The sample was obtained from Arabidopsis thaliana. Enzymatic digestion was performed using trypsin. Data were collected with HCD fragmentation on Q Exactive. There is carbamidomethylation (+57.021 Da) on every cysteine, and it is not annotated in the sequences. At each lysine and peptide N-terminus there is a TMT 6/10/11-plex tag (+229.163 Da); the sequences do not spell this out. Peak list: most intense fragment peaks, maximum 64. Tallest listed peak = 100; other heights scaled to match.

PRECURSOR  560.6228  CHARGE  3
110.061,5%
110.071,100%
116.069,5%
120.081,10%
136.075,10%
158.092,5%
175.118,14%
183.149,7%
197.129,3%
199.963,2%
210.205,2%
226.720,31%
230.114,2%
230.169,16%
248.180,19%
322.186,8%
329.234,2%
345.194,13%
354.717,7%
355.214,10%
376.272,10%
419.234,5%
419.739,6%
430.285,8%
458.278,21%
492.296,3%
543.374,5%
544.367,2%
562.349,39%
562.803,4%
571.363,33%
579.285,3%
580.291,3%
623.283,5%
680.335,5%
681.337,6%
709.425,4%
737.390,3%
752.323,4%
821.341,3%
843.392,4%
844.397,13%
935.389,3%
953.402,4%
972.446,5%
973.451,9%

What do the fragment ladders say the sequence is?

The 3+ precursor ion, m/z 560.6228, has neutral mass 1678.847 Da.

y series, read from the C-terminus, beginning at water plus a proton (19.018):
y1 175.118: +156.100 = R
y2 322.186: +147.068 = F
y4 579.285: +257.099 = possibly A + W, or C(+57.02) + P, or E + Q
y5 680.335: +101.050 = T
y6 843.392: +163.057 = Y
y7 972.446: +129.054 = E
MH+ minus the last y ion: 707.41 = a gap that this step does not resolve

Start at 1.007 (a proton) and follow the b series from the N-terminus:
b1 345.194: +344.187 = D with the terminal +229.16
b2 458.278: +113.084 = L/I
b3 571.363: +113.085 = L/I

Between the cleavages of b 571.363 and y 972.446, by the precursor mass: 137.05 = H

Putting the steps together: DLLHEYT{257.099}FR. This is not a full sequence. Each L may be isoleucine.

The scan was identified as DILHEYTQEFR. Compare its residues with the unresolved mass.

QE weighs 257.101, for the gap of 257.099.
Calculated mass 1678.852 Da; observed 1678.847 Da.

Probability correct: 0.99
Peaks accounted for:
m/z 175.118: y(1) +R
m/z 322.186: y(2) +F
m/z 579.285: y(4) +QE
m/z 680.335: y(5) +T
m/z 843.392: y(6) +Y
m/z 972.446: y(7) +E
m/z 345.194: b(1) +D
m/z 458.278: b(2) +I
m/z 571.363: b(3) +L
m/z 354.717: b(4)^2 +H
m/z 419.234: b(5)^2 +E
m/z 158.092: y(1)-NH3
m/z 430.285: a(2)
m/z 543.374: a(3)
m/z 230.114: int(TQ)
m/z 110.071: imm H
m/z 120.081: imm F
m/z 136.075: imm Y
m/z 230.169: cleaved tag
m/z 419.739: b(5)^2 M+1